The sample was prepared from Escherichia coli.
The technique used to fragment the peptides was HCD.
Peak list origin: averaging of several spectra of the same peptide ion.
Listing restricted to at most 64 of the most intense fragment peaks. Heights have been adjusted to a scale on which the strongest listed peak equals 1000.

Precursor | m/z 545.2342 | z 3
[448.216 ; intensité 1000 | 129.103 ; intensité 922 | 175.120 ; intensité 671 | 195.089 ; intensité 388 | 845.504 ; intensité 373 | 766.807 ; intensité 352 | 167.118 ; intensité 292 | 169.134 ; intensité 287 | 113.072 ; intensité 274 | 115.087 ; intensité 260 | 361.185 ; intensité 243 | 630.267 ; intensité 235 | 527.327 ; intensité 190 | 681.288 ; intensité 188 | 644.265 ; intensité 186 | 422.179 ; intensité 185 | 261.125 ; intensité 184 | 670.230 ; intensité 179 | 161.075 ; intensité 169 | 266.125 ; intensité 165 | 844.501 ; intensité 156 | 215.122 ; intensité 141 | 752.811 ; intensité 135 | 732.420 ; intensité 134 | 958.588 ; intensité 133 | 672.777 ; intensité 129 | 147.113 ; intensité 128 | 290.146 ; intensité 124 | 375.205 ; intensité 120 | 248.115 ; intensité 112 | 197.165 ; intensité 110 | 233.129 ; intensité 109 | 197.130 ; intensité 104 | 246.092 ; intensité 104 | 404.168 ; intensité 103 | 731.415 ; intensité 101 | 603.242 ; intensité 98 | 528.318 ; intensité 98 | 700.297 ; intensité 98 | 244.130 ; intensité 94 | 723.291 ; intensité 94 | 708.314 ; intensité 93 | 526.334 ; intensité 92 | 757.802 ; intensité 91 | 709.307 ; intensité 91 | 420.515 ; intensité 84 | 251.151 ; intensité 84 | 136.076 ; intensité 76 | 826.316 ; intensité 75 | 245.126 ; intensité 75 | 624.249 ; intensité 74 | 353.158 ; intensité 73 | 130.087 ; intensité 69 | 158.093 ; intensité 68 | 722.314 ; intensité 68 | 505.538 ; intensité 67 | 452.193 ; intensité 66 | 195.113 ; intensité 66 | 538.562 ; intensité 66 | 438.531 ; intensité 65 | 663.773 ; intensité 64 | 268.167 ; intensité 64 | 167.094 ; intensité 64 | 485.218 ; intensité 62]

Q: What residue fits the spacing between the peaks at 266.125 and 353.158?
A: The match is serine (S): gap 87.033, residue mass 87.032.

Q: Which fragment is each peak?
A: 448.216 -> y4; 175.120 -> y1; 195.089 -> b2; 361.185 -> y3; 266.125 -> b3; 672.777 -> b15 2+; 290.146 -> y2; 248.115 -> b3-H2O; 246.092 -> internal GMG; 244.130 -> internal GVS; 709.307 -> b8; 353.158 -> b4; 158.093 -> y1-NH3; 663.773 -> b15-H2O 2+; 167.094 -> a2

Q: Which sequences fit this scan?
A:
1. HGASCPVGMGVSCSADR | 99%